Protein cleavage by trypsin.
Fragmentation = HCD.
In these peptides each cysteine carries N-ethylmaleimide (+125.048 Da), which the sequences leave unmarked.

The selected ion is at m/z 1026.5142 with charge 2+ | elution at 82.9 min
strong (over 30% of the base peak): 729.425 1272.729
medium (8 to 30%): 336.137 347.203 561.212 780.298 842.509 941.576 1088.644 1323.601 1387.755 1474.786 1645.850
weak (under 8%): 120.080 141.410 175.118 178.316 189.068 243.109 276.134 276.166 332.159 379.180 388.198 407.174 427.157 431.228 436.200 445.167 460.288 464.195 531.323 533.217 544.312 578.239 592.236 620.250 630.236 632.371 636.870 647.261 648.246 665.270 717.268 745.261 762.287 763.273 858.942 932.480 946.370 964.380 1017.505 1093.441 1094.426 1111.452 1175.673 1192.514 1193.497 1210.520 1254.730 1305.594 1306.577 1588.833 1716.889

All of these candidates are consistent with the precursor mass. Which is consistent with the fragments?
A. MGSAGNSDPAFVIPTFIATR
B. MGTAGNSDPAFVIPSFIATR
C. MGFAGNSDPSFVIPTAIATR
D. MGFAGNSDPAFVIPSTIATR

Answer C: MGFAGNSDPSFVIPTAIATR. Looking at matched b and y ions, we get 6 for A, 6 for B, 31 for C and 21 for D.

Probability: 0.99
Peak annotations: 175.12 [y1], 276.17 [y2], 347.20 [y3], 460.29 [y4], 531.32 [y5], 632.37 [y6], 729.43 [y7], 842.51 [y8], 941.58 [y9], 1088.64 [y10], 1175.67 [y11], 1272.73 [y12], 636.87 [y12++], 1387.76 [y13], 1474.79 [y14], 1588.83 [y15], 1645.85 [y16], 1716.89 [y17], 858.94 [y17++], 932.48 [y18++], 189.07 [b2], 336.14 [b3], 407.17 [b4], 464.20 [b5], 578.24 [b6], 665.27 [b7], 780.30 [b8], 964.38 [b10], 1111.45 [b11], 1210.52 [b12], 1323.60 [b13], 561.21 [b6-NH3], 647.26 [b7-H2O], 648.25 [b7-NH3], 762.29 [b8-H2O], 763.27 [b8-NH3], 946.37 [b10-H2O], 1093.44 [b11-H2O], 1094.43 [b11-NH3], 1192.51 [b12-H2O], 1193.50 [b12-NH3], 1305.59 [b13-H2O], 1306.58 [b13-NH3], 379.18 [a4], 436.20 [a5], 1017.51 [prec-H2O++], 243.11 [int(AGN)], 276.13 [int(GFA)], 332.16 [int(PSF)], 431.23 [int(PSFV)], 544.31 [int(PSFVI)], 120.08 [F immonium]